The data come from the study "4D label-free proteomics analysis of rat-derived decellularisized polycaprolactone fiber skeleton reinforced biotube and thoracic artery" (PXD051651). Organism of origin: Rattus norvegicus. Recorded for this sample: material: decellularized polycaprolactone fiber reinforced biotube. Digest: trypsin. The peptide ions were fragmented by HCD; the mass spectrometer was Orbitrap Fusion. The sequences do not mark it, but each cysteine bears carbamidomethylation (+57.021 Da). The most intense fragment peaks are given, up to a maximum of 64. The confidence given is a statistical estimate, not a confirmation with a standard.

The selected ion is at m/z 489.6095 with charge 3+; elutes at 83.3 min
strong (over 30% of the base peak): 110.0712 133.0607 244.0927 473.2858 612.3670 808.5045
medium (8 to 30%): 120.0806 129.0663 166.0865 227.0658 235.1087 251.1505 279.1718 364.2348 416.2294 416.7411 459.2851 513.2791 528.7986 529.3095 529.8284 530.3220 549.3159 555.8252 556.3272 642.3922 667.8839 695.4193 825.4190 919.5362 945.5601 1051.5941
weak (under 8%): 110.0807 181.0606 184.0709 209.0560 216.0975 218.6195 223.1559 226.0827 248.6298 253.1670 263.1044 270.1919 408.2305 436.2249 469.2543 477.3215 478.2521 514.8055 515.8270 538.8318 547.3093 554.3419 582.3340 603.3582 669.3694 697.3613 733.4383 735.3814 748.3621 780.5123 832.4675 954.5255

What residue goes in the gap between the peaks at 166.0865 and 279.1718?
A difference of 113.0853 is observed; it matches leucine or isoleucine (L/I), residue mass 113.0841.

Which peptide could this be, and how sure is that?
DQLRPSQLLHLF
Est. probability: 0.99

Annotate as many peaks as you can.
166.0865 y1
279.1718 y2
416.2294 y3
529.3095 y4
642.3922 y5
954.5255 y8
555.8252 y9^2+
612.3670 y10^2+
244.0927 b2
513.2791 b4
697.3613 b6
825.4190 b7
1051.5941 b9
469.2543 y8-NH3^2+
547.3093 y9-NH3^2+
603.3582 y10-H2O^2+
667.8839 y11-NH3^2+
226.0827 b2-H2O
227.0658 b2-NH3
248.6298 b4-NH3^2+
216.0975 a2
669.3694 a6
223.1559 LH-CO internal
251.1505 LH internal
270.1919 LR internal
364.2348 LLH internal
477.3215 LLHL internal
110.0712 Imm-H
120.0806 Imm-F
556.3272 y9^2+ iso1

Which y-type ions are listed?
y1, y2, y3, y4, y5, y8, y9 and y10.

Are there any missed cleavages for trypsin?
Missed cleavages: none.